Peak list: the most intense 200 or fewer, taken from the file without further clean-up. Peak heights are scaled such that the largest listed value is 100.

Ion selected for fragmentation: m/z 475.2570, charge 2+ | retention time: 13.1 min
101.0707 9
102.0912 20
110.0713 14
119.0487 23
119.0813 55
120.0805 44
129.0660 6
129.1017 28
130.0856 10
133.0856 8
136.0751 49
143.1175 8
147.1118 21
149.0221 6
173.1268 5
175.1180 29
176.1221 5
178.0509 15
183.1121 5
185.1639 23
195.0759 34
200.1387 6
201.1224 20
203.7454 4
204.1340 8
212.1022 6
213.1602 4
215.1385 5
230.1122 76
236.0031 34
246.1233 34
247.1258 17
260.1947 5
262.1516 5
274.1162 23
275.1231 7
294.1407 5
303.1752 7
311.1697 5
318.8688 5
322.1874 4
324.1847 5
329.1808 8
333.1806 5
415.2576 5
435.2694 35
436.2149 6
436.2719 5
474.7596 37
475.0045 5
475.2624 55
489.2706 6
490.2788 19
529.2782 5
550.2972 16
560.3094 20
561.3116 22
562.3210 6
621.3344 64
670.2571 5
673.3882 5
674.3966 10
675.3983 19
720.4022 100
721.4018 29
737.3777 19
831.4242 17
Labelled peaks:
- y1, 175.1180
- y2, 322.1874
- y3, 435.2694
- y4, 550.2972
- y5, 621.3344
- y5^2, 311.1697
- y6, 720.4022
- b2, 230.1122
- b3, 329.1808
- y7-17, 831.4242
- b2-18, 212.1022
- immonium Q, 101.0707
- immonium F, 120.0805
- y1+i, 176.1221
- y3+i, 436.2719
- y6+i, 721.4018
Best hit: TQVADLFR
Certainty: very high
Lower-ranked matches: none
Modifications: none
Elemental formula: C42H68N12O13
Calculated monoisotopic mass: 948.5029 Da
Precursor mass error: -3.6 ppm
Explained intensity: 37%
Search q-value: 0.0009
Precursor neutral mass: 948.499 Da
Residues whose order the peaks leave open: T1-Q2

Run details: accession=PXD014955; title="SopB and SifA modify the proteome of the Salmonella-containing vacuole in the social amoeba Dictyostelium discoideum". Species listed for the study: Dictyostelium discoideum and Salmonella enterica subsp. enterica serovar Typhimurium str. 14028S. Sample details: fraction: gel slice 2. Proteins were proteolysed with trypsin. Instrument and fragmentation method: Q Exactive, HCD.